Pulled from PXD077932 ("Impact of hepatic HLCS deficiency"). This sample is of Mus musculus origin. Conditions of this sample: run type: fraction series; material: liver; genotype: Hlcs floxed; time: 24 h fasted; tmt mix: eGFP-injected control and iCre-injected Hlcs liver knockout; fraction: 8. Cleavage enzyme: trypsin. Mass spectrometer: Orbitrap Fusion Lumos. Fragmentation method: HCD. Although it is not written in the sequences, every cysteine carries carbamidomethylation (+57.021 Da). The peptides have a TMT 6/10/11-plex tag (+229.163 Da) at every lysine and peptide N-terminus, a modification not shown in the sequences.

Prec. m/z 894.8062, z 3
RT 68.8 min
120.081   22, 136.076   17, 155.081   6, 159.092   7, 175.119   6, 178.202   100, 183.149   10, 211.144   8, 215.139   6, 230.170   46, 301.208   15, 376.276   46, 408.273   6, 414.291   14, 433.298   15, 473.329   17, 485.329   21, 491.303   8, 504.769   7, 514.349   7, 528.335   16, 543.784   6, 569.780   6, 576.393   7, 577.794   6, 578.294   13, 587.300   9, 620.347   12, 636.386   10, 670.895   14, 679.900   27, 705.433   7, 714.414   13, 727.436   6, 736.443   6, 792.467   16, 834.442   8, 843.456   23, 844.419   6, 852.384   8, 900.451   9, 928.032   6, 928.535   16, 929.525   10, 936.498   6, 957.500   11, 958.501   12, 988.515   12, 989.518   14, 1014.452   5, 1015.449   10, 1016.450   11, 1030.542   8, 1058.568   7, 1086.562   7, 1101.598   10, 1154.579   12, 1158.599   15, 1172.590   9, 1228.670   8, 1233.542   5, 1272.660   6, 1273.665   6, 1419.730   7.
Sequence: ALNWENQSVFVLAM[Oxidation]VDEDK
Probability correct: 90%
Formula: C114[13C]8H190N26[15N]2O37S | Calculated monoisotopic mass: 2681.3776 Da | Error: +7.1 ppm | Protein match: Regucalcin (Rgn, Q64374) | Species: Mus musculus | Specificity: one end was not made by the enzyme | Stretches of unproven order: Q7-S8, V9-M14, V15-D16
Ion assignments: {"F immonium": 120.081, "W immonium": 159.092, "tag ion": 230.170, "b1": 301.208, "y1": 376.276, "b2": 414.291, "y2": 491.303, "b3": 528.335, "y3": 620.347, "b4": 714.414, "y5": 834.442, "b5": 843.456, "b6": 957.500, "b6 isotope": 958.501, "y7-CH4SO": 988.515, "y7-CH4SO isotope": 989.518, "y8-CH4SO": 1101.598, "b8-H2O": 1154.579, "b8": 1172.590}